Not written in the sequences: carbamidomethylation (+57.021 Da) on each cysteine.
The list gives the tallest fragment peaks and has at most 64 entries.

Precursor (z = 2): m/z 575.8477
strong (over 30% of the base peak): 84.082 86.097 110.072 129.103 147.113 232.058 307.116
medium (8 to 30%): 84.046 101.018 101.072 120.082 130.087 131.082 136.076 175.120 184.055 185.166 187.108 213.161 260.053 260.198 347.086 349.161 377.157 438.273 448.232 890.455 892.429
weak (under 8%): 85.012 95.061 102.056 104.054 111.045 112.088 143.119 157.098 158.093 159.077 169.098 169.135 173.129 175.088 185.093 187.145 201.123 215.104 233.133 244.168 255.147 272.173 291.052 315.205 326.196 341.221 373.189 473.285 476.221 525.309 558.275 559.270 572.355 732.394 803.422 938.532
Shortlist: {"VLSGGIVSPPPK": "99%"}
Modifications: none; Formula: C53H91N13O15; Error: +4.4 ppm; Intensity explained: 37%; Order not fixed by the main ion series: V1-L2, S3-V7
Fragment assignments:
  84.082 Imm-K-NH3
  86.097 Imm-L/I
  129.103 y(1)-H2O
  130.087 y(1)-NH3
  147.113 y(1)
  185.166 a(2)
  213.161 b(2)
  244.168 y(2)
  341.221 y(3)
  438.273 y(4)
  525.309 y(5)
  938.532 y(10)

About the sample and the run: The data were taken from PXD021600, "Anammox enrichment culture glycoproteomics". Organisms in this study: Candidatus Kuenenia stuttgartensis and Candidatus Brocadia sapporoensis. Conditions of this sample: material: enrichment culture biomass. Peptides were generated by digestion with trypsin. The instrument in this experiment was Q Exactive; ions were fragmented by HCD.